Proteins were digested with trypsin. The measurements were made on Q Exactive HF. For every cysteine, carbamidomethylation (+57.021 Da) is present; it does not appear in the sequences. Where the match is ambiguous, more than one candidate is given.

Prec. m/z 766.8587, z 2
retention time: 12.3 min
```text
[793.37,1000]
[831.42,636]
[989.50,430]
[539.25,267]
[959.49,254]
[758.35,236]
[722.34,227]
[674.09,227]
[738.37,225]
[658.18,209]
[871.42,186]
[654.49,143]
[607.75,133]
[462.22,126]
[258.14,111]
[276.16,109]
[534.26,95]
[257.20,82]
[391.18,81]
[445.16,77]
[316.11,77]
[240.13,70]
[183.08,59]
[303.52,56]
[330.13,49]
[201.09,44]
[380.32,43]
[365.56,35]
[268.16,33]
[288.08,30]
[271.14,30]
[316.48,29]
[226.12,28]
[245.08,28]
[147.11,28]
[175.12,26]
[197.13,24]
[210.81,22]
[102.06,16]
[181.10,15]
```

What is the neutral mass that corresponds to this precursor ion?
1531.703 Da, from (m/z − 1.00728) × 2.

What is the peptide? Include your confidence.
(ac)-SAEDEKAQAVADEK [99%]

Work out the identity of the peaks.
147.11 y1 +K, 276.16 y2 +E, 391.18 y3 +D, 462.22 y4 +A, 831.42 y8, 201.09 b2 +(ac)-SA, 330.13 b3 +E, 445.16 b4 +D, 258.14 y2-H2O, 183.08 b2-H2O, 102.06 a1, 758.35 p-NH3++, 271.14 AQA internal, 316.11 AED internal

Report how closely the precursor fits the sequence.
The calculated value is m/z 766.8574, and the resulting error is +1.7 ppm.

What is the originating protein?
DEK-C domain-containing protein (CHLRE_12g513150v5, A8JH97), residues 2 to 15.

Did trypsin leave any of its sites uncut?
The sequence shows 1: after K6.